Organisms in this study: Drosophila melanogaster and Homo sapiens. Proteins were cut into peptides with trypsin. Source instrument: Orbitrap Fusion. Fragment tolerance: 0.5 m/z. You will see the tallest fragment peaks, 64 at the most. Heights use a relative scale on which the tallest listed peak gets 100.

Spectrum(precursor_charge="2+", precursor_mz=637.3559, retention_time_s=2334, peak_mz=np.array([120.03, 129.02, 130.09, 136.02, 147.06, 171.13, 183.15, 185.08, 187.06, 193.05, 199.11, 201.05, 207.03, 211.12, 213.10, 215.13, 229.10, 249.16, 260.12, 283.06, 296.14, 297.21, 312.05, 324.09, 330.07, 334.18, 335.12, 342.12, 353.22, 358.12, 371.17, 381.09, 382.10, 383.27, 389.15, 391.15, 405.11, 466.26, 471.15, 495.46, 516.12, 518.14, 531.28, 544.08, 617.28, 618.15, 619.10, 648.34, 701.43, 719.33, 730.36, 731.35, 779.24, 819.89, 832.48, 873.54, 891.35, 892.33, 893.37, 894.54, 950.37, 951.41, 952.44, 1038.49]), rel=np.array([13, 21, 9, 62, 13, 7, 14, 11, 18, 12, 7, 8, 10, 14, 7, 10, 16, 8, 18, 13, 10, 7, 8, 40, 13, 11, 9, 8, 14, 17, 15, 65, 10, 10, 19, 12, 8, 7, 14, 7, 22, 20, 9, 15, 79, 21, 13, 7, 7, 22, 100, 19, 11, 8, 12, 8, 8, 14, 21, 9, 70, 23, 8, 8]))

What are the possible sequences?
[Gln->pyro-Glu]-QVIGYIVEELK (confidence 0.99)

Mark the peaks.
y1-H2O: 129.02
Y immonium: 136.02
y1: 147.06
b2-H2O: 193.05
b2: 211.12
y2: 260.12
a3: 296.14
b3: 324.09
a4: 353.22
y3-H2O: 371.17
b4: 381.09
b4 13C: 382.10
y3: 389.15
y4: 518.14
b5: 544.08
y5: 617.28
y5 13C: 618.15
y6: 730.36
y6 13C: 731.35
y7: 893.37
y7 13C: 894.54
y8: 950.37
y8 13C: 951.41